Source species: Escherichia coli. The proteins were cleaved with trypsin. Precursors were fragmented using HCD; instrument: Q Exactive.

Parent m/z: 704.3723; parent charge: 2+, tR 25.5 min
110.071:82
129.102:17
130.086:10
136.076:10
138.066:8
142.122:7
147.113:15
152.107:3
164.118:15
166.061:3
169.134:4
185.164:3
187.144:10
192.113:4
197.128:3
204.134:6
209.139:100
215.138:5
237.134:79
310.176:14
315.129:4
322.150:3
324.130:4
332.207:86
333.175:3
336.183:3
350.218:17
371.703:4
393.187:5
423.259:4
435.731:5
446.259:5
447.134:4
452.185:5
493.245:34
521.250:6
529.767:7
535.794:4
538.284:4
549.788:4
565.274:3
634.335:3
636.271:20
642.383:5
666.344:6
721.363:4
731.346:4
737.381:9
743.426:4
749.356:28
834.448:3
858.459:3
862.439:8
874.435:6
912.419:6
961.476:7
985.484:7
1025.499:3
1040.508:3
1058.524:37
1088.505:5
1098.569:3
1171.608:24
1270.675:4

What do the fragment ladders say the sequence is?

The precursor at m/z 704.3723 with charge 2+ has a neutral mass of 1406.730 Da.

y ions in order from the C-terminus, measured from water plus a proton (19.018):
y1 147.113: +128.095 = K
y2 310.176: +163.063 = Y
y3 423.259: +113.083 = L/I
y4 538.284: +115.025 = D
y5 666.344: +128.060 = Q
y6 737.381: +71.037 = A
y7 874.435: +137.054 = H
y8 961.476: +87.041 = S
y9 1058.524: +97.048 = P
y10 1171.608: +113.084 = L/I
y11 1270.675: +99.067 = V
Last y ion to whole peptide (MH+): 137.06 = H

b series (read from the N-terminus; start 1.007, a proton):
b2 237.134: +236.127 = a mass that would fit H + V
b3 350.218: +113.084 = L/I
b? 985.484: +635.266 = a gap of unknown composition
b? 1098.569: +113.085 = L/I
Whole peptide (MH+, less water) minus the last b ion: 291.16 = a mass that would fit K + Y

Peptide: HVLPSHAQDIYK | calculated mass: 1406.731 Da. These steps cannot tell L from I.

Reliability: 99%
Matched peaks: 209.139 is a2, 332.207 is b3-H2O, 110.071 is imm H, 237.134 is b2, 1058.524 is y9, 493.245 is b9^2+, 1171.608 is y10, 636.271 is int PSHAQD, 350.218 is b3, 129.102 is y1-H2O, 147.113 is y1, 310.176 is y2, 136.076 is imm Y, 130.086 is y1-NH3, 737.381 is y6, 985.484 is b9, 961.476 is y8, 529.767 is y9^2+, 666.344 is y5, 521.250 is y9-NH3^2+, 874.435 is y7, 393.187 is int PSHA, 435.731 is b8^2+, 452.185 is int HAQD, 423.259 is y3, 371.703 is b7^2+, 549.788 is b10^2+, 315.129 is int AQD, 1270.675 is y11, 538.284 is y4, 336.183 is b6^2+, 1098.569 is b10, 322.150 is int PSH, 1040.508 is y9-H2O